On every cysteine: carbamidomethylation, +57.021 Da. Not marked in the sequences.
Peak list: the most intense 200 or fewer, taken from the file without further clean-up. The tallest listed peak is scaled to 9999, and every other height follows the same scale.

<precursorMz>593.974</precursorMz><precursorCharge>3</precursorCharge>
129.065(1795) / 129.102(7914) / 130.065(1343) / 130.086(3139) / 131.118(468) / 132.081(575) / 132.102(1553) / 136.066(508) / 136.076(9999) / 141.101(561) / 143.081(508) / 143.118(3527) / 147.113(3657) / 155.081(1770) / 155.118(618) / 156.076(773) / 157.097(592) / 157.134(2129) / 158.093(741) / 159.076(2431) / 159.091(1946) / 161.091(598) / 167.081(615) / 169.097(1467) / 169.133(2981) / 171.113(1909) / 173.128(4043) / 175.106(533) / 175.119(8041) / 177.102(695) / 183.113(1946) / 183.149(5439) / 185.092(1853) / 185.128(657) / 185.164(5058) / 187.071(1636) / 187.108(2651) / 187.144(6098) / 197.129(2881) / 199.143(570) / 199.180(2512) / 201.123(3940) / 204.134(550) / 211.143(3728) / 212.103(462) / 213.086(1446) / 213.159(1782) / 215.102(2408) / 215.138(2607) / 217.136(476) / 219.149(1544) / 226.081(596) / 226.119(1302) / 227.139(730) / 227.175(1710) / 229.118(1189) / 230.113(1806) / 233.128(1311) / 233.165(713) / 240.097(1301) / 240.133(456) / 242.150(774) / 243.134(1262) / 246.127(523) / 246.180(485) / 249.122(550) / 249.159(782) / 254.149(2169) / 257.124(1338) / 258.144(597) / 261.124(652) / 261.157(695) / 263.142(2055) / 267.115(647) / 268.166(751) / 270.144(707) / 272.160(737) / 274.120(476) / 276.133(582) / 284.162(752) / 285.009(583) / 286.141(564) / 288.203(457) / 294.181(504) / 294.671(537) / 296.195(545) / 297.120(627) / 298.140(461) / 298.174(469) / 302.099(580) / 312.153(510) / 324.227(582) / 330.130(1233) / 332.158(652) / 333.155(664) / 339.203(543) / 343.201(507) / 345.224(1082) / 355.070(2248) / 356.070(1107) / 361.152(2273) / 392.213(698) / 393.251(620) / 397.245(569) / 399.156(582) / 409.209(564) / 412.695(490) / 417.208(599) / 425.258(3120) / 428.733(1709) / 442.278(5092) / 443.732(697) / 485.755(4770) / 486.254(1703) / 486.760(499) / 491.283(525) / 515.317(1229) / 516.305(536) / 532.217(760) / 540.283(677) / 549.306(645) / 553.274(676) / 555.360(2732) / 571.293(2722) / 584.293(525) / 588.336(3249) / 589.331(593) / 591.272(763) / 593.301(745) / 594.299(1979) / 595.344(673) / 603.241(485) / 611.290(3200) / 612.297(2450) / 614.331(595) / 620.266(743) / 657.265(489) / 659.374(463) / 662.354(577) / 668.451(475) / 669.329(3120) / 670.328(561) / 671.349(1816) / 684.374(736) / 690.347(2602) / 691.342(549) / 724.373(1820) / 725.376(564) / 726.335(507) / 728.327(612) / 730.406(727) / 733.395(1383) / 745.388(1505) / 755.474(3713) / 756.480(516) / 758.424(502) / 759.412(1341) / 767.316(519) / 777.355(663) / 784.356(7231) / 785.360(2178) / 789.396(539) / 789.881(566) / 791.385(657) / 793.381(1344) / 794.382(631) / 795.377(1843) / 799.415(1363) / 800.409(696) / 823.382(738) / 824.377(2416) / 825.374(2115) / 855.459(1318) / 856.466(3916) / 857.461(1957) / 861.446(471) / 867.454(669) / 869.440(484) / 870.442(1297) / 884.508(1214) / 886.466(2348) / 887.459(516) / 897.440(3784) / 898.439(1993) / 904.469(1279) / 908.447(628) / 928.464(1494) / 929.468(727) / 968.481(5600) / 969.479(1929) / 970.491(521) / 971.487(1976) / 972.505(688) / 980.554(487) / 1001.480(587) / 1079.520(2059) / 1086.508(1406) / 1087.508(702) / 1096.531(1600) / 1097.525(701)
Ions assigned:
y1 +R 175.119
y3 +LH 425.258
y4 +D 540.283
y5 +E 669.329
y6 +D 784.356
y7 +L 897.440
y8 +A 968.481
y9 +Q 1096.531
b2 +PL 211.143
b3 +L 324.227
b5 +SC 571.293
b6 +I 684.374
y1-NH3 158.093
y9-NH3 1079.520
b4-H2O 393.251
b5-H2O 553.274
a2 183.149
internal LSC 361.152
y5 iso1 670.328
y6 iso1 785.360
y7 iso1 898.439
y8 iso1 969.479
y9 iso1 1097.525
Rank 1: PLLSCIQALDEDLHR (99%)
Formula: C76H126N22O25S
Calculated monoisotopic mass: 1778.8985 Da
Bond coverage: 11 of 14
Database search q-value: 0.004
Protein: BAI1-associated protein 3 (Baiap3, Q80TT2)
Organism: Mus musculus
Observed mass: 1778.900 Da
Residues the ladder does not order: P1-L2, S4-C5, L13-H14

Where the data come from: Derived from Mus musculus. The sample was digested using trypsin. Fragment spectra were generated by HCD and measured on Q Exactive Plus.